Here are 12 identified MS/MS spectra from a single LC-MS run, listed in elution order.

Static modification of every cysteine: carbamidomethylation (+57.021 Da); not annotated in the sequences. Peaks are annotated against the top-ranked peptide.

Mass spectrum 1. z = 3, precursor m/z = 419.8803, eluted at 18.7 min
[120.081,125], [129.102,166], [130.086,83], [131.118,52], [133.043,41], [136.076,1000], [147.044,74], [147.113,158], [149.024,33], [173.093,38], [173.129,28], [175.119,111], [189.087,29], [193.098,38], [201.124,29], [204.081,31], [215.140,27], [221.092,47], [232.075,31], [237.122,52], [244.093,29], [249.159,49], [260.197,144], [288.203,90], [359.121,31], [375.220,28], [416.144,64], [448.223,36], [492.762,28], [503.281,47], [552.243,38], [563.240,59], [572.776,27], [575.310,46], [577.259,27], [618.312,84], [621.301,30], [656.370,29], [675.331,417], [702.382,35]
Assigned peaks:
147.113 y1 +K
656.370 y6
492.762 y9(2+) +AEQ
572.776 y10(2+) +C
129.102 y1-H2O
130.086 y1-NH3
201.124 y2-NH3
133.043 Imm-C(cam)
Best hit: LCAEQTHLSAK (0.90)
Chemical formula: C52H88N16O18S; Calculated monoisotopic mass: 1256.6183 Da; Precursor neutral mass: 1256.619 Da

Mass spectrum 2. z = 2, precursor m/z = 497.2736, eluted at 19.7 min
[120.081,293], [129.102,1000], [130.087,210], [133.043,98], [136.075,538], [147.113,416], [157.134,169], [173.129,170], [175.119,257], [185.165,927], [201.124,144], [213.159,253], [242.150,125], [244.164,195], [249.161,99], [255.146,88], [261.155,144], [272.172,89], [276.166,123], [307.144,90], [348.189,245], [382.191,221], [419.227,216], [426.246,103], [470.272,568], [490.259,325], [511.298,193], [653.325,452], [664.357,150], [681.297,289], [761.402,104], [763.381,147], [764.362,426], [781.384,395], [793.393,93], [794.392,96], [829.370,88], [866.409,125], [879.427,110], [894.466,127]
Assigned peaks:
147.113 y1 +K
261.155 y2 +N
348.189 y3 +S
419.227 y4 +A
490.259 y5 +A
653.325 y6 +Y
781.384 y7 +Q
894.466 y8 +L
213.159 b2 +VL
129.102 y1-H2O
130.087 y1-NH3
764.362 y7-NH3
382.191 y7-H2O(2+)
185.165 a2
242.150 int LQ
136.075 Imm-Y
Best hit: VLQYAASNK (0.99)
Chemical formula: C44H72N12O14; Calculated monoisotopic mass: 992.5291 Da; Precursor neutral mass: 992.533 Da

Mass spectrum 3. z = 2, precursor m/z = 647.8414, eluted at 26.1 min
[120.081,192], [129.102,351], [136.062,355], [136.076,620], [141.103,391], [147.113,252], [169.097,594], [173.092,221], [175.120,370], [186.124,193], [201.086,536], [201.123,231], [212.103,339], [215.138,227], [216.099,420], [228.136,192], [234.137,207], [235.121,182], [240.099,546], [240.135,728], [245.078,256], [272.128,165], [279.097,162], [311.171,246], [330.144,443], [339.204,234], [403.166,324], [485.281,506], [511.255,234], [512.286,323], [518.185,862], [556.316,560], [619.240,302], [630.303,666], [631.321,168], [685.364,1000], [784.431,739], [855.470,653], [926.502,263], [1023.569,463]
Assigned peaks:
175.120 y1 +R
485.281 y5
556.316 y6 +A
685.364 y7 +E
784.431 y8 +V
855.470 y9 +A
926.502 y10 +A
1023.569 y11 +P
512.286 y11(2+)
201.086 b2 +AE
272.128 b3 +A
511.255 b6 +PAA
173.092 a2
240.135 int APA
311.171 int APAA
339.204 int PAAV
Best hit: AEAPAAVEAPAAAR (0.99)
Chemical formula: C55H91N17O19; Calculated monoisotopic mass: 1293.6677 Da; Precursor neutral mass: 1293.668 Da

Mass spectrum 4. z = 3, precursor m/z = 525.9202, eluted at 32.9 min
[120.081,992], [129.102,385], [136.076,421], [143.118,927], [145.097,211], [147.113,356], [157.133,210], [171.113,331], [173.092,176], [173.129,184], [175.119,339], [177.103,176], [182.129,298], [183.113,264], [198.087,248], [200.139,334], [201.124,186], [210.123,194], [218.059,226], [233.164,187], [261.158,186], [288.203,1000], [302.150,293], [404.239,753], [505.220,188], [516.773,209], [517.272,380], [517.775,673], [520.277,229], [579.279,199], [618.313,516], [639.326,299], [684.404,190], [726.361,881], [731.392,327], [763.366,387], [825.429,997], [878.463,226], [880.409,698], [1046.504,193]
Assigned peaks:
147.113 y1 +K
684.404 y6
1046.504 y9 +CAM
218.059 b2 +GC
129.102 y1-H2O
579.279 y10-NH3(2+)
Best hit: GCAIQCAMLSHTVK (0.90)
Chemical formula: C64H110N20O20S3; Calculated monoisotopic mass: 1574.7367 Da; Precursor neutral mass: 1574.739 Da

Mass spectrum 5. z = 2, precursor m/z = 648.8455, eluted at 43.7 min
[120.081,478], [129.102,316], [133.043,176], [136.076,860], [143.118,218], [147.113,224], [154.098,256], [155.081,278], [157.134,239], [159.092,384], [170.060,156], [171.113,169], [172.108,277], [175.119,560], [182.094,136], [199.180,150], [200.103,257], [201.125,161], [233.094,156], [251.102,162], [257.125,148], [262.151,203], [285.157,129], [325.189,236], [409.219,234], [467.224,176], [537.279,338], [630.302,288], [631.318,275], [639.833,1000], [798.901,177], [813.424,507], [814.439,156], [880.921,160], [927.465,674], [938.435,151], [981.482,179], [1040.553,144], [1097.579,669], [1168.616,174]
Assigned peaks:
175.119 y1 +R
262.151 y2 +S
409.219 y3 +F
537.279 y4 +Q
813.424 y6 +YL
927.465 y7 +N
1040.553 y8 +L
1097.579 y9 +G
1168.616 y10 +A
200.103 b2 +QA
257.125 b3 +G
182.094 b2-H2O
467.224 b5-NH3
172.108 a2
639.833 precursor-H2O(2+)
143.118 int GL-CO
171.113 int GL
285.157 int GLN
120.081 Imm-F
136.076 Imm-Y
Best hit: QAGLNYLQFSR (0.90)
Chemical formula: C58H89N17O17; Calculated monoisotopic mass: 1295.6622 Da; Precursor neutral mass: 1295.676 Da

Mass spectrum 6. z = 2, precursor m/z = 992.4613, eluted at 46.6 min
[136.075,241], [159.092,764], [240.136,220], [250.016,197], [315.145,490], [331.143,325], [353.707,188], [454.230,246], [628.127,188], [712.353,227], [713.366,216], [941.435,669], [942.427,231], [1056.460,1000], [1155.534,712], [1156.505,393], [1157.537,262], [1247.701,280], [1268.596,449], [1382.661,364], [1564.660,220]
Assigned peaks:
712.353 y6
941.435 y9 +GGD
1056.460 y10 +D
1155.534 y11 +V
1268.596 y12 +L
1382.661 y13 +N
1157.537 b11
315.145 int WQ
159.092 Imm-W
Best hit: GEWQTNLVDGGDTTFSTR (0.90)
Chemical formula: C84H126N24O32; Calculated monoisotopic mass: 1982.8970 Da; Precursor neutral mass: 1982.908 Da

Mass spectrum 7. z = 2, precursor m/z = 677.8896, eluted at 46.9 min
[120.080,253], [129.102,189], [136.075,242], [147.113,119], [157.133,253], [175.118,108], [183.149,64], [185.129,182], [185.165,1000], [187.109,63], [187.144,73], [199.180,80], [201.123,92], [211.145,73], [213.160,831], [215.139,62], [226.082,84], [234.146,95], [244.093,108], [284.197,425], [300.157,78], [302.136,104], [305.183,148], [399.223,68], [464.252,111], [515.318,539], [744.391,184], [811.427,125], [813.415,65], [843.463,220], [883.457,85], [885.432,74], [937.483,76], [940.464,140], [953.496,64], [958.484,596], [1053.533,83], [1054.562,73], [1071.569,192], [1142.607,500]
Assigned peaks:
147.113 y1 +K
234.146 y2 +S
305.183 y3 +A
515.318 y5 +PL
744.391 y7 +ND
843.463 y8 +V
958.484 y9 +D
1071.569 y10 +I
1142.607 y11 +A
213.160 b2 +VI
284.197 b3 +A
129.102 y1-H2O
185.165 a2
157.133 int IA-CO
183.149 int PL-CO
185.129 int IA
211.145 int PL
300.157 int AID
399.223 int AIDV
Best hit: VIAIDVNDPLASK (0.90)
Chemical formula: C60H103N15O20; Calculated monoisotopic mass: 1353.7504 Da; Precursor neutral mass: 1353.765 Da

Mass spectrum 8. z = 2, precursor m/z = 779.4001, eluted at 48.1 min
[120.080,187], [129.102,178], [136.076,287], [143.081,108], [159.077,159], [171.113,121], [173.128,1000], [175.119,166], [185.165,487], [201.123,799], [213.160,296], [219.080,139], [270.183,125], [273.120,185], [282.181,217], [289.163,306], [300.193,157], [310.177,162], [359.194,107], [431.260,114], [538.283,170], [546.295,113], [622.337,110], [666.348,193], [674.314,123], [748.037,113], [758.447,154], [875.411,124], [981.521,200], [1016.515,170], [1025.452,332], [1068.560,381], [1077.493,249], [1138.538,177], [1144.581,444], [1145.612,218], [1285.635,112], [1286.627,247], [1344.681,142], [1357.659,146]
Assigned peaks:
310.177 y2 +YK
538.283 y4 +EV
666.348 y5 +Q
981.521 y8 +TTL
1068.560 y9 +S
1286.627 y11 +SM
1357.659 y12 +A
201.123 b2 +SL
359.194 b4 +AS
129.102 y1-H2O
173.128 a2
159.077 int AS
219.080 int SM
136.076 Imm-Y
Best hit: SLASMSTTLQEVYK (0.99)
Chemical formula: C67H112N16O24S; Calculated monoisotopic mass: 1556.7756 Da; Precursor neutral mass: 1556.786 Da

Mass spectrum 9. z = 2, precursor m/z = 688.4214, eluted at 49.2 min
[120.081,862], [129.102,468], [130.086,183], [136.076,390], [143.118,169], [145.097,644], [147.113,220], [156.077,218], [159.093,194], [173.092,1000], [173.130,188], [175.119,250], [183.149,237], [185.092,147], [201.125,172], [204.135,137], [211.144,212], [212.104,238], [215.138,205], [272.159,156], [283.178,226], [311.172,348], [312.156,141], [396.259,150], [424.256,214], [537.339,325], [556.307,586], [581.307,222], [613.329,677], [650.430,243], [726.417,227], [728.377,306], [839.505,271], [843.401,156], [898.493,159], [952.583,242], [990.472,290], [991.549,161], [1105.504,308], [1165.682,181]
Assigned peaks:
147.113 y1 +K
204.135 y2 +G
556.307 y6
613.329 y7 +G
726.417 y8 +I
839.505 y9 +L
952.583 y10 +L
1165.682 y13 +GGV
211.144 b2 +LP
424.256 b5 +GGV
537.339 b6 +L
650.430 b7 +L
129.102 y1-H2O
130.086 y1-NH3
183.149 a2
396.259 a5
212.104 int PGG
311.172 int PGGV
Best hit: LPGGVLLIGPPGTGK (0.99)
Chemical formula: C64H110N16O17; Calculated monoisotopic mass: 1374.8235 Da; Precursor neutral mass: 1374.828 Da

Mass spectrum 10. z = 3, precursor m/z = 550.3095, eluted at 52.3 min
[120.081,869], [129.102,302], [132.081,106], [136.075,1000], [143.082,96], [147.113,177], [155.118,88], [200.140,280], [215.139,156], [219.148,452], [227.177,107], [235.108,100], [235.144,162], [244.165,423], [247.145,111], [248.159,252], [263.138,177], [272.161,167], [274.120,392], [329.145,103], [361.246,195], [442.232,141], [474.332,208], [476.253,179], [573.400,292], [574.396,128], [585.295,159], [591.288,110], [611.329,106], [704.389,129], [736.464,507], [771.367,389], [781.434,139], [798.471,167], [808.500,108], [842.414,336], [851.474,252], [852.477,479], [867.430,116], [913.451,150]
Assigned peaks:
147.113 y1 +K
248.159 y2 +T
361.246 y3 +L
474.332 y4 +I
573.400 y5 +V
736.464 y6 +Y
771.367 b7
842.414 b8 +A
913.451 b9 +A
129.102 y1-H2O
329.145 int ADAA
136.075 Imm-Y
Best hit: KPDIMADAAYVILTK (0.99)
Chemical formula: C75H125N17O22S; Calculated monoisotopic mass: 1647.8906 Da; Precursor neutral mass: 1647.907 Da

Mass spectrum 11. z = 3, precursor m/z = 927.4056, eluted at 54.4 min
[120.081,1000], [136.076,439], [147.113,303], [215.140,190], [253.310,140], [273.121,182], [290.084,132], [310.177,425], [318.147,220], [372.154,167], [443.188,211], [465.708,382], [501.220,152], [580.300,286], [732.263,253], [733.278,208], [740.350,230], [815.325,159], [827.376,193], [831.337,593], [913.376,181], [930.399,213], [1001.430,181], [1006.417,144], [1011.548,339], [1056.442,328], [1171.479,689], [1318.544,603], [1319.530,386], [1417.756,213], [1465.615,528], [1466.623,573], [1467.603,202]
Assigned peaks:
147.113 y1 +K
310.177 y2 +Y
580.300 y5 +GNV
740.350 y6 +C
827.376 y7 +S
1056.442 y9 +DN
1171.479 y10 +D
1318.544 y11 +F
1465.615 y12 +F
372.154 b3 +NEQ
443.188 b4 +A
732.263 b6 +CE
831.337 b7 +V
930.399 b8 +V
1001.430 b9 +A
913.376 b8-NH3
273.121 int ASN
290.084 int CE
120.081 Imm-F
136.076 Imm-Y
1466.623 y12+i
Best hit: NEQACEVVASNIFFDDNSCGNVYK (0.99)
Chemical formula: C117H174N32O43S2; Calculated monoisotopic mass: 2779.1854 Da; Precursor neutral mass: 2779.195 Da

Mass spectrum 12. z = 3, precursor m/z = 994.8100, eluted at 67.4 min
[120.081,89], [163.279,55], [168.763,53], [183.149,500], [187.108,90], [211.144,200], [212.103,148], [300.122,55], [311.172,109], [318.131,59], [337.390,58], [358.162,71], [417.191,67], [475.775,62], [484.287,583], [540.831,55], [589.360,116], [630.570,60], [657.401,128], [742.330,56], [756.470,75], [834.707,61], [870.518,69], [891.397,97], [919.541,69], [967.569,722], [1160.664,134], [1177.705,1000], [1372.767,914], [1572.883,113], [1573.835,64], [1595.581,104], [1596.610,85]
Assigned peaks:
657.401 y6
756.470 y7 +V
870.518 y8 +N
967.569 y9 +P
484.287 y9(2+)
540.831 y10(2+) +L
1177.705 y11 +P
589.360 y11(2+)
891.397 b8
1595.581 b14
475.775 y9-NH3(2+)
183.149 int PI-CO
211.144 int PI
212.103 int PN
311.172 int PNV
358.162 int LED
Best hit: TMLEDLGMDDDDDEPIPLPNVNAAILR (0.90)
Chemical formula: C126H204N32O47S2; Calculated monoisotopic mass: 2981.3998 Da; Precursor neutral mass: 2981.408 Da

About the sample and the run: Conditions of this sample: organism: Turritopsis sp; material: early stolon; treatment: mechanical injury. The protease here was trypsin. Fragmentation was carried out by HCD, with LTQ Orbitrap as the instrument.